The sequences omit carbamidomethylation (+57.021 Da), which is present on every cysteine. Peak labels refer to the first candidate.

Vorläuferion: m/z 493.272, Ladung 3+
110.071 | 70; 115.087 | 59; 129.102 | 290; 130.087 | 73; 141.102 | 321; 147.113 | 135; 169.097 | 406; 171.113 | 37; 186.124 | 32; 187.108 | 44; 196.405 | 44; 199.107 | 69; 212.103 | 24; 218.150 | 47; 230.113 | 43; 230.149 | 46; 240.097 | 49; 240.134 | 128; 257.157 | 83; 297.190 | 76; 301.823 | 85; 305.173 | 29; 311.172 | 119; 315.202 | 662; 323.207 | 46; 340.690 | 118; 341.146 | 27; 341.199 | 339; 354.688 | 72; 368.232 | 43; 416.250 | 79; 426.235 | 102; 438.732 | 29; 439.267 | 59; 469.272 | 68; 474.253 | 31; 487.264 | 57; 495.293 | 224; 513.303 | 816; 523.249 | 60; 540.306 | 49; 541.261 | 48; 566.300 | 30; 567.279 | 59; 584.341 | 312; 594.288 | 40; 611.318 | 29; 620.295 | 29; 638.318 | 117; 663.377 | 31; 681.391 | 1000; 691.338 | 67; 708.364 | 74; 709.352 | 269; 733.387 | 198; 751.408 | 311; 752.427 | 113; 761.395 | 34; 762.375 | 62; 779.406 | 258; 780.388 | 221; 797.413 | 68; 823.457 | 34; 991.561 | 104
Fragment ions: 129.102: y1-H2O; 130.087: y1-NH3; 141.102: internal-PA-CO; 147.113: y1; 169.097: internal-PA; 171.113: internal-PT-CO; 199.107: internal-PT; 218.150: y2; 230.113: a2; 230.149: internal-TK; 240.097: b2-H2O; 240.134: internal-PAA; 257.157: y5++; 297.190: y3-H2O; 311.172: internal-PAAA; 315.202: y3; 341.146: b3-H2O; 341.199: y7++; 354.688: b7-H2O++; 416.250: y4; 438.732: b9-H2O++; 474.253: b10-H2O++; 487.264: prec-H2O+++; 495.293: y5-H2O; 513.303: y5; 567.279: b5-NH3; 584.341: y6; 638.318: b6-NH3; 663.377: y7-H2O; 681.391: y7; 708.364: b7-H2O; 709.352: b7-NH3; 752.427: y8; 779.406: b8-H2O; 780.388: b8-NH3; 797.413: b8; 823.457: y9; 991.561: y11
Candidates, best first:
1. QETKPAAAPAPTPAK	0.99
Elemental formula: C65H108N18O21 | Explained intensity: 80% | Bonds covered: 10 of 14 | Source protein: dihydrolipoyllysine-residue succinyltransferase (SMACR_08326, A0A8S8ZL88) | Organism: Sordaria macrospora | Order not fixed by the main ion series: Q1-K4, P5-A6

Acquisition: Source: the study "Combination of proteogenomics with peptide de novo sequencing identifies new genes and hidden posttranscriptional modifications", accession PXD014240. Taxon: Sordaria macrospora. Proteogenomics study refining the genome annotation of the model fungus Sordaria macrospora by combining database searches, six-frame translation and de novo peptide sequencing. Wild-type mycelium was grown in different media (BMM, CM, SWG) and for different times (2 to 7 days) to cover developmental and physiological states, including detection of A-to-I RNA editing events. The sample: strain: R19027 (wild type); genotype: wild type; genome: PRJNA391581; material: mycelium; time: 7 days; medium: BMM liquid medium; method: trypsin digestion, pH 8. The proteins underwent trypsin digestion.